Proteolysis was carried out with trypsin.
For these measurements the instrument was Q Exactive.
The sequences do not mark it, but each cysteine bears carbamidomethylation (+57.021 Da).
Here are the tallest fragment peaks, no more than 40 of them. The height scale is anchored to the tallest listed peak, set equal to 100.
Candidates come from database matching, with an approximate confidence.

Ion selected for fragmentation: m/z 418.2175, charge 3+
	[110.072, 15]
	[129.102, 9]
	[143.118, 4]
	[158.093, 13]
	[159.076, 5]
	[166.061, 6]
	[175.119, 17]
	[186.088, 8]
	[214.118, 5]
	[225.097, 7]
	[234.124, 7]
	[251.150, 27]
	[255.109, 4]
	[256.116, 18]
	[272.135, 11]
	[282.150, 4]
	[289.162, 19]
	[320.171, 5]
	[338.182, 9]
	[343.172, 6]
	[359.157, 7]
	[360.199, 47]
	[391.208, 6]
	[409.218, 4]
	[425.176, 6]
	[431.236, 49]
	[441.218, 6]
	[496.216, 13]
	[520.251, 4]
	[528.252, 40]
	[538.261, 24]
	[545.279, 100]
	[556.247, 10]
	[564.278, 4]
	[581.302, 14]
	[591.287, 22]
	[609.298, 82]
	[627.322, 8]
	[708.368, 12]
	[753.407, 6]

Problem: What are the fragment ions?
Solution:
175.119	y(1)
289.162	y(2)
360.199	y(3)
431.236	y(4)
545.279	y(5)
251.150	b(2)
338.182	b(3)
409.218	b(4)
538.261	b(5)
609.298	b(6)
708.368	b(7)
158.093	y(1)-NH3
272.135	y(2)-NH3
343.172	y(3)-NH3
528.252	y(5)-NH3
627.322	y(6)-NH3
320.171	b(3)-H2O
391.208	b(4)-H2O
520.251	b(5)-H2O
591.287	b(6)-H2O
581.302	a(6)
159.076	int(SA)
186.088	int(NA)
214.118	int(VN)
225.097	int(HS)
359.157	int(SAEA)
425.176	int(HSAE)
110.072	Imm-H

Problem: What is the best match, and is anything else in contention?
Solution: IHSAEAVNAANR
Estimated probability: 99%

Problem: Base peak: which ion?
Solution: The ion y(5) accounts for m/z 545.279: the last 5 residues (NAANR), charge 1+.

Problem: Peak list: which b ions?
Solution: b2, b3, b4, b5, b6 and b7.

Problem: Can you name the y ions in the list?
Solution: y1, y2, y3, y4 and y5.

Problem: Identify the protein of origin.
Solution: non-specific serine/threonine protein kinase (TGVEG_289050, V4Z0D1), residues 1803 to 1814 (other genes whose proteins hold it: 1).